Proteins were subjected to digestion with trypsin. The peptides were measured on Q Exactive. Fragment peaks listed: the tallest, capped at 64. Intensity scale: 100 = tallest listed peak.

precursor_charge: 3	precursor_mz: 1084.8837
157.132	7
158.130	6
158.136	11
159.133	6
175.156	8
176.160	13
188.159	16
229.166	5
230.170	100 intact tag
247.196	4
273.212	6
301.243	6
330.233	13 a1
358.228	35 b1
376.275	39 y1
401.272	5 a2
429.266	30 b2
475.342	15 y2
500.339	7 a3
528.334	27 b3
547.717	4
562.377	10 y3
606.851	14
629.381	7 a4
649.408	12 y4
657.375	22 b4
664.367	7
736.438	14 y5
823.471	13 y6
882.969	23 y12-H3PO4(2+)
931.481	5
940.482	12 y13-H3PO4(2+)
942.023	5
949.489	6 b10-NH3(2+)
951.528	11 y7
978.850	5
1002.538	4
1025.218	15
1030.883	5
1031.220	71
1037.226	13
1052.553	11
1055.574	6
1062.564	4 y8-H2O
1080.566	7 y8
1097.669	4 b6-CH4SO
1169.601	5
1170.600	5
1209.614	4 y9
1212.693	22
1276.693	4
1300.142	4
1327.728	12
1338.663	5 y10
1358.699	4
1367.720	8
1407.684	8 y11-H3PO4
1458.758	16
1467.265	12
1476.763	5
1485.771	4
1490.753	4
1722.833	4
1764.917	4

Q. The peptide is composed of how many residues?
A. Length: 20 residues.

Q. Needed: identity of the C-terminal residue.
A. K, lysine.

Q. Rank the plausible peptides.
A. [+229.1629]-QAVEM[+15.9949]K[+229.1629]NDK[+229.1629]S[+79.9663]EEEQSSSSVK[+229.1629] [firm]